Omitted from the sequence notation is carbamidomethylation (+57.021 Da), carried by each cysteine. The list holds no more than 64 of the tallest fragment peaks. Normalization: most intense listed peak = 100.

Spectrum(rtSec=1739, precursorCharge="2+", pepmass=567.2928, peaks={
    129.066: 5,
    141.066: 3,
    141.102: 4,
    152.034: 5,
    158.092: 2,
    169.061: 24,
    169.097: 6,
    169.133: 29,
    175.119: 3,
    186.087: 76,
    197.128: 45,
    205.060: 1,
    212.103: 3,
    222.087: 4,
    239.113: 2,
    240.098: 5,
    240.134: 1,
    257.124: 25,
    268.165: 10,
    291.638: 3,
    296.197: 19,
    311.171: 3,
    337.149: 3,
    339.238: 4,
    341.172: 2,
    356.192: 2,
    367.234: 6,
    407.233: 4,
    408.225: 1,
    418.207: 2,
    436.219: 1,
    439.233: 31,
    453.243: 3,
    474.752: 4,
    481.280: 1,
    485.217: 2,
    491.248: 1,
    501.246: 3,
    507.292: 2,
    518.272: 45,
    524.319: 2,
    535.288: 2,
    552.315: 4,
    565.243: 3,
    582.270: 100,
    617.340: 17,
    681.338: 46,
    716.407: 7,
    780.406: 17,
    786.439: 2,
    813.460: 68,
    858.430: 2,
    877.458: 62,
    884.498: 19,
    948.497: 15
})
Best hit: GQAPVVPYM(ox)R
P(correct): 99%
Modifications: oxidation on M9
Formula: C50H80N14O14S
Matched intensity: 93%
From protein: Kelch domain-containing protein 3 (KLHDC3, Q9BQ90)
Residues: 68-77
Neutral mass: 1132.571 Da
Order taken from the database: G1-Q2, Y8-M9
Annotated peaks: y1 at 175.119, y3 at 485.217, y4 at 582.270, y5 at 681.338, y5++ at 341.172, y6 at 780.406, y7 at 877.458, y7++ at 439.233, y8 at 948.497, y8++ at 474.752, b2 at 186.087, b3 at 257.124, b5 at 453.243, b6 at 552.315, y4-CH4SO at 518.272, y4-NH3 at 565.243, y5-CH4SO at 617.340, y6-CH4SO at 716.407, y7-CH4SO at 813.460, y7-CH4SO++ at 407.233, y8-CH4SO at 884.498, b2-NH3 at 169.061, b3-H2O at 239.113, b3-NH3 at 240.098, b4-NH3 at 337.149, b5-NH3 at 436.219, b6-NH3 at 535.288, a2 at 158.092, a6 at 524.319, int(AP-CO) at 141.102, int(AP) at 169.097, int(PV-CO) at 169.133, int(PV) at 197.128, int(APV) at 268.165, int(PVV) at 296.197, int(APVV) at 367.234

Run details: The sample analysed here came from Homo sapiens. Proteins were cut into peptides with trypsin. Fragment ions were generated by HCD.